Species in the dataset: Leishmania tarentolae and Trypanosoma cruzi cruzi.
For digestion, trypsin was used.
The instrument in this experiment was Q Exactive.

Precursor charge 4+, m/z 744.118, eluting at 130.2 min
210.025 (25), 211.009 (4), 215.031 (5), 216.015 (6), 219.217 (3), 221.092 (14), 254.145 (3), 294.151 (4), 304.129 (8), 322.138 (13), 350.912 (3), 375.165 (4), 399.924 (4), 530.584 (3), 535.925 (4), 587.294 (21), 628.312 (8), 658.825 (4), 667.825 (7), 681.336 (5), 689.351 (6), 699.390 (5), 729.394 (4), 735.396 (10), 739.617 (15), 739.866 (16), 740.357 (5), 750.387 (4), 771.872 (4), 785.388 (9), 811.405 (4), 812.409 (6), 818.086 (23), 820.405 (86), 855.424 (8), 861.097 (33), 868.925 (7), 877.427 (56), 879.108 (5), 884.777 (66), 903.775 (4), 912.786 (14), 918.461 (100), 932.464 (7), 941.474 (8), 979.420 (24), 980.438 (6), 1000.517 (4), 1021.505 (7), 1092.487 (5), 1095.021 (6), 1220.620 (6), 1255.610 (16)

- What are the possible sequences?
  {"GYTAEWRDLKNPMRPPEFPTPWER": 0.99}

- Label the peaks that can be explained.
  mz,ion
221.092,b2
294.151,y4(2+)
304.129,b3-18
322.138,b3
375.165,b4-18
587.294,y4
628.312,y10(2+)
658.825,b11-18(2+)
667.825,b11(2+)
681.336,b17(3+)
739.617,prec-18(4+)
739.866,prec-17(4+)
771.872,y12(2+)
785.388,y6
811.405,y13-18(2+)
818.086,y19(3+)
820.405,y13(2+)
861.097,y20(3+)
868.925,y14-17(2+)
877.427,y14(2+)
884.777,y21(3+)
918.461,y22(3+)
932.464,y7
941.474,y15(2+)
979.420,b8
1021.505,b17(2+)
1095.021,b18(2+)
1220.620,b10
1255.610,y10

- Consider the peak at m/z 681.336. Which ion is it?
  The peak at m/z 681.336 is assigned to b17(3+), which represents the first 17 residues (GYTAEWRDLKNPMRPPE), charge 3+.

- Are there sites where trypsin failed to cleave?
  It contains 2, located after R7 and K10.

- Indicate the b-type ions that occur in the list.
  b2, b3, b8, b10, b11, b17 and b18.

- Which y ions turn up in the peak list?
  y4, y6, y7, y10, y12, y13, y14, y15, y19, y20, y21 and y22.